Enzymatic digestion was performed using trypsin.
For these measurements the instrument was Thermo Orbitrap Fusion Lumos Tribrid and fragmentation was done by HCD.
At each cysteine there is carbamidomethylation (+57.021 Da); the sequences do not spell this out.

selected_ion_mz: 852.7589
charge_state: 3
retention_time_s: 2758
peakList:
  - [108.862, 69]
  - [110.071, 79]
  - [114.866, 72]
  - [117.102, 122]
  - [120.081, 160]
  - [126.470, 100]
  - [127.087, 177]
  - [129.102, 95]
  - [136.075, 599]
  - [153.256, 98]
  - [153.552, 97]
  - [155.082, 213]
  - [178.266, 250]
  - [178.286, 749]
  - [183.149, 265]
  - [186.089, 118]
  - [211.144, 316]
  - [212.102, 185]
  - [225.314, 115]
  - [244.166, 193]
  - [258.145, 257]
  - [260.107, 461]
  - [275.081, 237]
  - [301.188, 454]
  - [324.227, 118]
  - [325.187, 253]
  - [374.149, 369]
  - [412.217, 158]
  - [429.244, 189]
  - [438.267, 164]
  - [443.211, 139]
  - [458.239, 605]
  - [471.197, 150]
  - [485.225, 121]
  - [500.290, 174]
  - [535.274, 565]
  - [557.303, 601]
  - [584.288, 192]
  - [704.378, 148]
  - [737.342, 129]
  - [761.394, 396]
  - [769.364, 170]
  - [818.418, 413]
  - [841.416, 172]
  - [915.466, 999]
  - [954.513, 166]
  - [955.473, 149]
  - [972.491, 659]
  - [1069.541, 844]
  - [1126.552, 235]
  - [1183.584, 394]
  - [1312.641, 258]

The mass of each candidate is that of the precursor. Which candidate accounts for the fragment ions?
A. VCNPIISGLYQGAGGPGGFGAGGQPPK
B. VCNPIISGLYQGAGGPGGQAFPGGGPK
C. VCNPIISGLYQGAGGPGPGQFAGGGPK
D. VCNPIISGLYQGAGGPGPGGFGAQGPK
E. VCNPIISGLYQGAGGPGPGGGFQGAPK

The answer is D, VCNPIISGLYQGAGGPGPGGFGAQGPK. Totals of matched b and y ions: 14 for A, 15 for B, 17 for C, 20 for D and 18 for E.

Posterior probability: 0.99
Assigned peaks: [(244.166, "y2"), (301.188, "y3"), (429.244, "y4"), (557.303, "y6"), (704.378, "y7"), (761.394, "y8"), (818.418, "y9"), (915.466, "y10"), (458.239, "y10++"), (972.491, "y11"), (1069.541, "y12"), (535.274, "y12++"), (1126.552, "y13"), (1183.584, "y14"), (260.107, "b2"), (374.149, "b3"), (471.197, "b4"), (584.288, "b5"), (841.416, "b8"), (954.513, "b9"), (129.102, "y1-H2O"), (412.217, "y4-NH3"), (955.473, "y11-NH3"), (127.087, "internal GP-CO"), (155.082, "internal GP"), (183.149, "internal PI-CO"), (186.089, "internal QG"), (211.144, "internal PI"), (212.102, "internal NP"), (258.145, "internal ISG"), (275.081, "internal CN"), (324.227, "internal PII"), (325.187, "internal NPI"), (120.081, "imm. F"), (136.075, "imm. Y")]